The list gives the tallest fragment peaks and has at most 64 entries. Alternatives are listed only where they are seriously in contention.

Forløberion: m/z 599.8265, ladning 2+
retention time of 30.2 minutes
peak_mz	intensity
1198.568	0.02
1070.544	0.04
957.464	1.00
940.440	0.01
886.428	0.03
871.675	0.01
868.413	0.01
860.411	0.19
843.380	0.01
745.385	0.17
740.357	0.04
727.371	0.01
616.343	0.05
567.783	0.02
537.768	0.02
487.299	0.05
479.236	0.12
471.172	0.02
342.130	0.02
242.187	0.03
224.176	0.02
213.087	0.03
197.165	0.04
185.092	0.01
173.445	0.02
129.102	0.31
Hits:
* KIPDEELRQA (near certain, 99%)
Elemental formula: C51H87N15O18
Precursor mass error: +2.6 ppm
Matched intensity: 79%
Bonds covered: 6 of 9
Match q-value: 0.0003
Measured neutral mass: 1197.638 Da
Peak labels: {"185.092": "int(PD-CO)", "213.087": "int(PD)", "224.176": "b2-H2O", "242.187": "b2", "342.130": "int(PDE)", "471.172": "int(PDEE)", "479.236": "y8^2", "487.299": "y4", "616.343": "y5", "727.371": "y6-H2O", "740.357": "int(PDEELR)", "745.385": "y6", "843.380": "y7-NH3", "860.411": "y7", "940.440": "y8-NH3", "957.464": "y8", "1070.544": "y9"}

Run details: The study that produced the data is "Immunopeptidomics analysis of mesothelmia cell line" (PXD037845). Sample from Homo sapiens. The peptides went into the measurement without being digested by a protease. The data come from Orbitrap Fusion.